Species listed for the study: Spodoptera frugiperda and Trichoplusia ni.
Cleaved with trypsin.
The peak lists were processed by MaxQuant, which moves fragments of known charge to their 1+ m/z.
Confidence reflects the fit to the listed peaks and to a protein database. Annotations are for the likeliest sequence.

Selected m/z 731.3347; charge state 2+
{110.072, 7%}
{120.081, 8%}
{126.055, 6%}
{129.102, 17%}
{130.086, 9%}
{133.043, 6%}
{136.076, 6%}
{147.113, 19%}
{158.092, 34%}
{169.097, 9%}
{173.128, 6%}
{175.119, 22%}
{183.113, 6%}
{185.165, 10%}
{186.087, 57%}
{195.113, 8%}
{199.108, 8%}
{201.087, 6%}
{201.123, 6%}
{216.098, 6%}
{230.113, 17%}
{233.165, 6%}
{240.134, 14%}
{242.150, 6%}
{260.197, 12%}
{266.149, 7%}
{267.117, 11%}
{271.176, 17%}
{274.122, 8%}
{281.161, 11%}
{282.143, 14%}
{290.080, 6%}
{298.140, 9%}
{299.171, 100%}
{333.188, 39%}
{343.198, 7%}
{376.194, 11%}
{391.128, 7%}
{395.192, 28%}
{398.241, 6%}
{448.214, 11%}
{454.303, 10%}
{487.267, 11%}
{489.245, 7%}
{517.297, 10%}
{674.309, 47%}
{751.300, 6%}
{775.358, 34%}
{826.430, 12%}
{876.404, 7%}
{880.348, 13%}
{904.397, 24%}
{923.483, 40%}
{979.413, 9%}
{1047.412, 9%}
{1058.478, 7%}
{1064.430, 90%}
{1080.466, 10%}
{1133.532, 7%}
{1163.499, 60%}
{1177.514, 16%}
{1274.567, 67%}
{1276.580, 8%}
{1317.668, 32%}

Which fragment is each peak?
[(133.043, "imm C(cam)"), (158.092, "a2"), (175.119, "y1"), (186.087, "b2"), (199.108, "internal TP"), (271.176, "a3"), (281.161, "b3-H2O"), (282.143, "b3-NH3"), (290.080, "internal C[+57.0215]E"), (299.171, "b3"), (333.188, "y3"), (391.128, "internal C[+57.0215]ET"), (398.241, "b4"), (448.214, "y4"), (674.309, "y6"), (775.358, "y7"), (904.397, "y8"), (1047.412, "y9-NH3"), (1064.430, "y9"), (1163.499, "y10"), (1276.580, "y11")]

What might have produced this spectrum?
1. NALVC[+57.0215]ETPEDASR | 99%

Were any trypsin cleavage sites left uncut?
Zero.

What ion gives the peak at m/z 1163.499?
The peak at m/z 1163.499 comes from y10, that is, the last 10 residues (VCETPEDASR), charge 1+.

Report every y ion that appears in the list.
y1, y3, y4, y6, y7, y8, y9, y10 and y11.

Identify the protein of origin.
Structural maintenance of chromosomes protein (LOC118268960, A0A2H1WK95, Spodoptera frugiperda), residues 618 to 630 (other genes whose proteins hold it: 1).